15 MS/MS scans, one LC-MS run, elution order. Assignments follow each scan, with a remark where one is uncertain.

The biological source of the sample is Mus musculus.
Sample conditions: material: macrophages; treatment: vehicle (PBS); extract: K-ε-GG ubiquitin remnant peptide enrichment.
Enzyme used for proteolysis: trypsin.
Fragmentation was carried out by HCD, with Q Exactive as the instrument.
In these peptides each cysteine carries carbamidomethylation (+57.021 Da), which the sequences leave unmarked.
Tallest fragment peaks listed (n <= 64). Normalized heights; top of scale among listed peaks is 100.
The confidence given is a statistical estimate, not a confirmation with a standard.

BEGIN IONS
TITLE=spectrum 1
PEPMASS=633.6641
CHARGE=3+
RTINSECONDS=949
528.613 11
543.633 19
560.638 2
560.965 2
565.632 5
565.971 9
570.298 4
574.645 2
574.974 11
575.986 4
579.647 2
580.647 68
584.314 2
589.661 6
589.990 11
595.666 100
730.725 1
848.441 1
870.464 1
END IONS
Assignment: unknown
Measured neutral mass: 1897.970 Da

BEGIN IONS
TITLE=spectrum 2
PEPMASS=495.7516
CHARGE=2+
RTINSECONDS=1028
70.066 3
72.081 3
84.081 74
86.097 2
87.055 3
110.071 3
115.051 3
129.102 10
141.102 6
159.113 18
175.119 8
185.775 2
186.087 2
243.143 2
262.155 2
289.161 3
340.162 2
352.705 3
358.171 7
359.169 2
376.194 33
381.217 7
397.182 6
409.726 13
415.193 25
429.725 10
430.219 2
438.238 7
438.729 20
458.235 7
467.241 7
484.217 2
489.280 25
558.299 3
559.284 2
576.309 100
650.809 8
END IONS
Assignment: DGK[GG]SISNR (prob. 99%)
PTMs: a diglycine remnant of ubiquitin on K3; Molecular formula: C38H67N15O16; Measured neutral mass: 989.489 Da
Peak identities: 576.31 y5, 376.19 y3, 489.28 y4, 415.19 b3, 409.73 y6++, 429.73 y7-NH3++, 175.12 y1, 438.24 y7++, 397.18 b3-H2O, 558.30 y5-H2O, 289.16 y2, 87.06 N immonium, 559.28 y5-NH3, 484.22 b4-H2O, 86.10 L/I immonium, 359.17 y3-NH3

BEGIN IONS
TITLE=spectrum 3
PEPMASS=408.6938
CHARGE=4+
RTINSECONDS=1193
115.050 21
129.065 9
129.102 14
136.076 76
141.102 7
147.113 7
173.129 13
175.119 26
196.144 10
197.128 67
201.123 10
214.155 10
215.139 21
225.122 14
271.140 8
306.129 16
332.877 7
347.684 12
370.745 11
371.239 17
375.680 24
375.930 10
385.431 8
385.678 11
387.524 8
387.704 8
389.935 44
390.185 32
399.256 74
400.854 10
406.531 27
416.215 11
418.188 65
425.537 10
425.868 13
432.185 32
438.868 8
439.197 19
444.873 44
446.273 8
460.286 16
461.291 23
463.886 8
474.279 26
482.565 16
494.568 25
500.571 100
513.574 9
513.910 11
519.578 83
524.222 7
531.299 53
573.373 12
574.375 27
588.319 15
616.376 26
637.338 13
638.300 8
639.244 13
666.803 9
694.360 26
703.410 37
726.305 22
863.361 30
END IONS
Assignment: unassigned
Measured neutral mass: 1630.746 Da

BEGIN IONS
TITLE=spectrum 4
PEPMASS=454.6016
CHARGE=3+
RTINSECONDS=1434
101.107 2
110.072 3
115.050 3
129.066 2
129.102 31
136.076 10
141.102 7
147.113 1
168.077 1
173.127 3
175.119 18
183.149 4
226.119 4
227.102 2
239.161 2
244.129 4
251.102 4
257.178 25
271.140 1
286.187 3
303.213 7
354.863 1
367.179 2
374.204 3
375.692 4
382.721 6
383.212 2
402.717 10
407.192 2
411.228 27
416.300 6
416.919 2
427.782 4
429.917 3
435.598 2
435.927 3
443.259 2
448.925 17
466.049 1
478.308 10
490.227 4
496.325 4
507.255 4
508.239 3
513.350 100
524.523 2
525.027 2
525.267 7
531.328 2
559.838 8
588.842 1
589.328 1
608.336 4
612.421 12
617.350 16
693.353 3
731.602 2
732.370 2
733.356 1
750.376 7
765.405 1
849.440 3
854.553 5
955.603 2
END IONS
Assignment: unassigned
Measured neutral mass: 1360.783 Da

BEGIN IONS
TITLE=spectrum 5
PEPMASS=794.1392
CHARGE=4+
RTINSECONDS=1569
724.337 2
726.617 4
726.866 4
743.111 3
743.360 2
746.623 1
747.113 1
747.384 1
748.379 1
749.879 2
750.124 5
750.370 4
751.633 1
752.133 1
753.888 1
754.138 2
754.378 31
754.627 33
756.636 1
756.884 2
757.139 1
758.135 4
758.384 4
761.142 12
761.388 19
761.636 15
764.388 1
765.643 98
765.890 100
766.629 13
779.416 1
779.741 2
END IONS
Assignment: no reliable match
Measured neutral mass: 3172.528 Da

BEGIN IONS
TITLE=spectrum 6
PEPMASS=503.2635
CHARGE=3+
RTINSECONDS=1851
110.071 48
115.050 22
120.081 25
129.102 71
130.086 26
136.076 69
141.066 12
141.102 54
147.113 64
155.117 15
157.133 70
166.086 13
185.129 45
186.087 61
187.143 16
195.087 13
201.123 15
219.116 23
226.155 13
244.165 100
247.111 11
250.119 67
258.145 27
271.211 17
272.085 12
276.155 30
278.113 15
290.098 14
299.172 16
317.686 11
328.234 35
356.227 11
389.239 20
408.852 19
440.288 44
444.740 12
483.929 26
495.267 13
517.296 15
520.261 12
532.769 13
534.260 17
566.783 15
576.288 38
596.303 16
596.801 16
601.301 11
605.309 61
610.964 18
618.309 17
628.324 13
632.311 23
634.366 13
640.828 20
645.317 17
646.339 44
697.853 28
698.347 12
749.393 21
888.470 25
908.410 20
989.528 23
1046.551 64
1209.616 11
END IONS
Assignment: IANEKKSMQTTEK (prob. 65%)
Measured neutral mass: 1506.769 Da
Peak identities: 129.10 y1-H2O, 157.13 a2, 147.11 y1, 605.31 y10++, 185.13 b2, 276.16 y2, 697.85 y12++, 258.15 y2-H2O, 130.09 y1-NH3, 299.17 b3, 596.80 y10-NH3++, 596.30 y10-H2O++, 1209.62 y10

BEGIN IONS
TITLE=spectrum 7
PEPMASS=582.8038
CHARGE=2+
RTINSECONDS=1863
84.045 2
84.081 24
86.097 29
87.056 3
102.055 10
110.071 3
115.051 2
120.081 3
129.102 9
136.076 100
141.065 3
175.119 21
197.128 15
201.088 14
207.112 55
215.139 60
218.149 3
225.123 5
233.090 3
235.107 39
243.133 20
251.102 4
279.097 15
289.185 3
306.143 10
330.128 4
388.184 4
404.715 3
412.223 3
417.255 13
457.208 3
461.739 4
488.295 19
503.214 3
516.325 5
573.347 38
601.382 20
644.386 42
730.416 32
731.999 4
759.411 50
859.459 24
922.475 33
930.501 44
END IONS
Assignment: AYAEELAK[GG]R (prob. 98%)
PTMs: a diglycine remnant of ubiquitin on K8; Molecular formula: C50H81N15O17; Measured neutral mass: 1163.593 Da
Peak identities: 136.08 Y immonium, 215.14 internal-EL-CO, 207.11 a2, 930.50 y7, 235.11 b2, 730.42 y5, 86.10 L/I immonium, 859.46 y6, 175.12 y1, 601.38 y4, 243.13 internal-EL, 488.30 y3, 201.09 internal-AE, 417.26 y2, 306.14 b3, 102.06 E immonium, 225.12 internal-EL-H2O, 330.13 internal-AEE, 84.05 E-H2O immonium

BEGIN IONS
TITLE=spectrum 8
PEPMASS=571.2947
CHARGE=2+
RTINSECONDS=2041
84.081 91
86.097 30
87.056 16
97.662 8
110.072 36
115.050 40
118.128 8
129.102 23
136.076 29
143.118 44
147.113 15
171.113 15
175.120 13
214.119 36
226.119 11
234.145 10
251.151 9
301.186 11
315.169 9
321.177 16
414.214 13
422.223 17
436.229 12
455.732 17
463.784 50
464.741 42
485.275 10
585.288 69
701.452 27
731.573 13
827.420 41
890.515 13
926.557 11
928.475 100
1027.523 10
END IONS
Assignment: NVTHSWIER (prob. 30%)
Measured neutral mass: 1140.575 Da
Peak identities: 928.48 y7, 464.74 y7++, 827.42 y6, 110.07 H immonium, 214.12 b2, 86.10 L/I immonium, 455.73 y7-H2O++, 87.06 a1, 414.21 y6++, 175.12 y1, 1027.52 y8, 315.17 b3

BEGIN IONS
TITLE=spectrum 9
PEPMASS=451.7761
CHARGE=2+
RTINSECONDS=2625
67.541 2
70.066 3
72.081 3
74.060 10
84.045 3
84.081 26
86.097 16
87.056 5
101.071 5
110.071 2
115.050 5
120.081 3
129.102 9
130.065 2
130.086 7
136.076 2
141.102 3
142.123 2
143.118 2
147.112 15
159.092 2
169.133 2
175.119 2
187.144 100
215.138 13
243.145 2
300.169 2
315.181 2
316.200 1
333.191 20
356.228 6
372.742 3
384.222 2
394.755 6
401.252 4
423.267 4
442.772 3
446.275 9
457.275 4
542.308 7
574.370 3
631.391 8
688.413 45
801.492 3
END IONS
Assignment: NTLKLWK (prob. 90%)
PTMs: none; Molecular formula: C43H71N11O10; Measured neutral mass: 901.538 Da
Peak identities: 84.08 K-NH3 immonium, 333.19 y2, 86.10 L/I immonium, 147.11 y1, 74.06 T immonium, 446.28 y3, 129.10 y1-H2O, 130.09 y1-NH3, 394.76 y6++, 87.06 a1, 457.28 b4, 442.77 p-H2O++, 574.37 y4, 315.18 y2-H2O, 159.09 W immonium

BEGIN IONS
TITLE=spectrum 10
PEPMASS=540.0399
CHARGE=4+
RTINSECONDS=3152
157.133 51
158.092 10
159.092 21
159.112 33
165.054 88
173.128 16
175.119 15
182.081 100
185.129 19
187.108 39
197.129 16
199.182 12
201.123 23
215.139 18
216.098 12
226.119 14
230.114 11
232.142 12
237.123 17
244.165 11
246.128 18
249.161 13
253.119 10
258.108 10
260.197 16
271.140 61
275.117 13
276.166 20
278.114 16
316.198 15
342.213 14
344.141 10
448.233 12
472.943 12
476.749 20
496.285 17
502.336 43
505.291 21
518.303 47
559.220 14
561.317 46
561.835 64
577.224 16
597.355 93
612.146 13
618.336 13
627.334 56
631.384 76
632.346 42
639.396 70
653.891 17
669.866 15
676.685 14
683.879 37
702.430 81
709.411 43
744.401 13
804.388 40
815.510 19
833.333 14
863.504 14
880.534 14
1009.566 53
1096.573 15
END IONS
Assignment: ESYNTQQLALEQLHK[GG]IK (prob. 95%)
PTMs: a diglycine remnant of ubiquitin on K15; Molecular formula: C94H153N27O31; Measured neutral mass: 2156.130 Da
Peak identities: 597.36 y9++, 639.40 y4, 561.84 y8++, 1009.57 y7, 502.34 y3, 709.41 y11-NH3++, 505.29 y7++, 496.29 y7-H2O++, 653.89 y10++, 577.22 b5-H2O, 260.20 y2, 880.53 y6, 863.50 y6-NH3, 833.33 b7-H2O

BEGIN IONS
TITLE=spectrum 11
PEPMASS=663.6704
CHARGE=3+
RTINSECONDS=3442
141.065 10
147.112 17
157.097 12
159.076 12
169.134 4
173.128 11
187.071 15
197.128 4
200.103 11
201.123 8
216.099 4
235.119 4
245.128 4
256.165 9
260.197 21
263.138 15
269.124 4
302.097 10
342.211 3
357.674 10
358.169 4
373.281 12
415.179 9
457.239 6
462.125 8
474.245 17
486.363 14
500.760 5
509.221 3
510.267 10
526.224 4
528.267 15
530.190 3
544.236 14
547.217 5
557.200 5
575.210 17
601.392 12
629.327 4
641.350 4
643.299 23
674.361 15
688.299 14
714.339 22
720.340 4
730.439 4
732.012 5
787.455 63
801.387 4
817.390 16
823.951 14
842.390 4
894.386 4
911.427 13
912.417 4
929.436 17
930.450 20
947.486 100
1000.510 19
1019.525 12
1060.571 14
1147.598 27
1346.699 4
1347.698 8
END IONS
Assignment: no confident match
Measured neutral mass: 1987.989 Da

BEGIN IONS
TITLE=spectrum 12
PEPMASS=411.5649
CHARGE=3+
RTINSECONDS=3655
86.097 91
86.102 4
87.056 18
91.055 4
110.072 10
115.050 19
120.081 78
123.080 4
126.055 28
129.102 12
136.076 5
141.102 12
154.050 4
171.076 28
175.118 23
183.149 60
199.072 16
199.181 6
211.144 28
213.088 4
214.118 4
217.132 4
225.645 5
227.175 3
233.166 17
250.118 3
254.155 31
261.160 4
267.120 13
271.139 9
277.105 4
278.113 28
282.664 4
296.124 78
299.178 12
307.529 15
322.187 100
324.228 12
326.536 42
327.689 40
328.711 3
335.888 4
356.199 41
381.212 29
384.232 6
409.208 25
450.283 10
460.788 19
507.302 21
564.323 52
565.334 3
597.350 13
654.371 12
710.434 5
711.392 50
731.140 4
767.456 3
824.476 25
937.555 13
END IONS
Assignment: no peptide assigned
Measured neutral mass: 1231.673 Da

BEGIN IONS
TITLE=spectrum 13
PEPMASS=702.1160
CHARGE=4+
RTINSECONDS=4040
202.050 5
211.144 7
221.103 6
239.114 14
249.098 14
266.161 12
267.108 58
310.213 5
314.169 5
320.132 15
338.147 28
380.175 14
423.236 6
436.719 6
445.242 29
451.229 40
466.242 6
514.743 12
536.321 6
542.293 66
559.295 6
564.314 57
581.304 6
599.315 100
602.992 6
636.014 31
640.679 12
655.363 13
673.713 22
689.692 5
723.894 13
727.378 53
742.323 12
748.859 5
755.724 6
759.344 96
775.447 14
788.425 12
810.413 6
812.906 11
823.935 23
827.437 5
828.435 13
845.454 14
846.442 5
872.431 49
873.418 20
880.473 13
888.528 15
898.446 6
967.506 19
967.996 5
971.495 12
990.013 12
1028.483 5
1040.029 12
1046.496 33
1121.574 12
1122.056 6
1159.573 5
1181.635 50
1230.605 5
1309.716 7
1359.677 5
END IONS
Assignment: no peptide assigned
Measured neutral mass: 2804.435 Da

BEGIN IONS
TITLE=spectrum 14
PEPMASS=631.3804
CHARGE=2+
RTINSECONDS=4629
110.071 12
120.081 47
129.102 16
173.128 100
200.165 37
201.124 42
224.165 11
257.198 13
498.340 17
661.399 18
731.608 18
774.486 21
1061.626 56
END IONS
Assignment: TVSSILYPLLR (prob. 90%)
PTMs: none; Molecular formula: C59H100N14O16; Measured neutral mass: 1260.746 Da
Peak identities: 173.13 a2, 1061.63 y9, 201.12 b2, 774.49 y6, 661.40 y5, 498.34 y4

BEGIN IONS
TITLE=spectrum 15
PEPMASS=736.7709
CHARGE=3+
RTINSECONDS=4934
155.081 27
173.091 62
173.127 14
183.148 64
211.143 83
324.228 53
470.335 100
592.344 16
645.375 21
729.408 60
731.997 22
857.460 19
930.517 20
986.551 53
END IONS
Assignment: LPLLSPK[GG]FLVGTVGSDPLIK (prob. 90%)
PTMs: a diglycine remnant of ubiquitin on K7; Molecular formula: C104H174N24O28; Measured neutral mass: 2207.291 Da
Peak identities: 470.34 y4, 211.14 b2, 183.15 a2, 729.41 y7, 324.23 b3, 986.55 y10